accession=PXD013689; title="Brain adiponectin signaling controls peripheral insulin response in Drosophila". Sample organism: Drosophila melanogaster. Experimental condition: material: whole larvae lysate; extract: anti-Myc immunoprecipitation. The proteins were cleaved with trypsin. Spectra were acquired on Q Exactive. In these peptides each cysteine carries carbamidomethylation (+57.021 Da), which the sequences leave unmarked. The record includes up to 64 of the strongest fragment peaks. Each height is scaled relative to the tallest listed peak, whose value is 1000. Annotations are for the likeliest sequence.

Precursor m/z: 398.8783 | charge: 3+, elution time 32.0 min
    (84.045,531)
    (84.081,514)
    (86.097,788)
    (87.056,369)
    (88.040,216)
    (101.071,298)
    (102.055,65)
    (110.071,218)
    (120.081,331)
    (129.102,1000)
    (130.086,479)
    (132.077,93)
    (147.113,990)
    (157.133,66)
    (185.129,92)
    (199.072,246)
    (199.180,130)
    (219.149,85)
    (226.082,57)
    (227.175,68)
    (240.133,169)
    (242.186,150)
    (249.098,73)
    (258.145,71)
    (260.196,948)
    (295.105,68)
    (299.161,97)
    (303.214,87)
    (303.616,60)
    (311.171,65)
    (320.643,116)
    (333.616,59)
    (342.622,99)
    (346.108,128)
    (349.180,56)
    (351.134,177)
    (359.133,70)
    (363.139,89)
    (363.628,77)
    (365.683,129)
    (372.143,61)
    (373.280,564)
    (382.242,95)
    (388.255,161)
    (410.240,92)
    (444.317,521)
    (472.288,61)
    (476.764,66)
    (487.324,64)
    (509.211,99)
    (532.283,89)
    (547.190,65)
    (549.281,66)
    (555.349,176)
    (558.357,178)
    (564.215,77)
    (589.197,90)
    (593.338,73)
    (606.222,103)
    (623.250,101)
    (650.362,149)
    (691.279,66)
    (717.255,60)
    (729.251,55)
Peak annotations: y1 +K 147.113, y2 +L 260.196, y3 +I 373.280, y4 +A 444.317, y8^2 476.764, b4 509.211, b5 +N 623.250, y1-H2O 129.102, y1-NH3 130.086, y2-H2O 242.186, y5-NH3 555.349, y9-NH3^2 532.283, b2-NH3 226.082, b3-NH3 363.139, b5-NH3 606.222, b5-NH3^2 303.616, a1 87.056, internal AI-CO 157.133, internal AI 185.129, internal IL-CO 199.180, internal IL 227.175, imm E-H2O 84.045, imm K-NH3 84.081, imm L/I 86.097, imm Q 101.071, imm E 102.055, imm H 110.071
Call: NQHENQAILK
Conf.: 0.99
Formula: C50H83N17O17
Calculated mass: 1193.6153 Da
Error: -1.8 ppm
Explained intensity: 69%
Bonds covered: 7 of 9
Protein's organism: Drosophila melanogaster
Measured neutral mass: 1193.613 Da
Stretches of unproven order: N1-Q2, H3-E4